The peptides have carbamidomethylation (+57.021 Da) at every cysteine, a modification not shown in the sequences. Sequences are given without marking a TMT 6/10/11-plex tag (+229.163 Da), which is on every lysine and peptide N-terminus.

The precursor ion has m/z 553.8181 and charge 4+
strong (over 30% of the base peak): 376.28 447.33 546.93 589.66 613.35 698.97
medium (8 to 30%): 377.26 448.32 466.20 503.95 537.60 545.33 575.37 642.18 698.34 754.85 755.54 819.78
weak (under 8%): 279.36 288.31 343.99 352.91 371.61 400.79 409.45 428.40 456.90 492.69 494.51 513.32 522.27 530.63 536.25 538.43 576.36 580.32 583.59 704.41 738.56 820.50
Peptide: GPEGHPLHEVLLEQAK
Probability correct: 0.99
Theoretical neutral mass: 2211.2417 Da | Precursor error: +0.7 ppm | Backbone bonds with an ion: 7 of 15 | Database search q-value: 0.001
Peak identities: y3++ 288.31; y1+ 376.28; y1+ isotope 377.26; y5++ 409.45; y2+ 447.33; y2+ isotope 448.32; b11+++ or y6++ 466.20; b12+++ 503.95; b3+ 513.32; b13+++ 546.93; y3+ 575.37; y3+ isotope 576.36; b14+++ 589.66; b15+++ 613.35; b10++ 642.18; b11++ 698.34; y4+ 704.41; b12++ 754.85; b13++ 819.78

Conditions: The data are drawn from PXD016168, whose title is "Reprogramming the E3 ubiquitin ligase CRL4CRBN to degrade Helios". Sample: Homo sapiens. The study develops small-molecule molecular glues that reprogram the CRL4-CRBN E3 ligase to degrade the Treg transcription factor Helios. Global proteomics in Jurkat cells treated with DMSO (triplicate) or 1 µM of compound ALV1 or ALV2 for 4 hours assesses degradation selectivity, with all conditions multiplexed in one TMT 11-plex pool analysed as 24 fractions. Sample conditions: run type: fraction series; strain: Jurkat; material: cells; health: T-cell acute lymphoblastic leukemia cell line; time: 4 hours; tmt channels: vehicle (DMSO) x3, ALV1 1 µM, ALV2 1 µM; fraction: 6. The proteins were cleaved with trypsin. Spectra from Orbitrap Fusion Lumos, fragmentation method CID. Fragment m/z values are accurate only to about 0.5.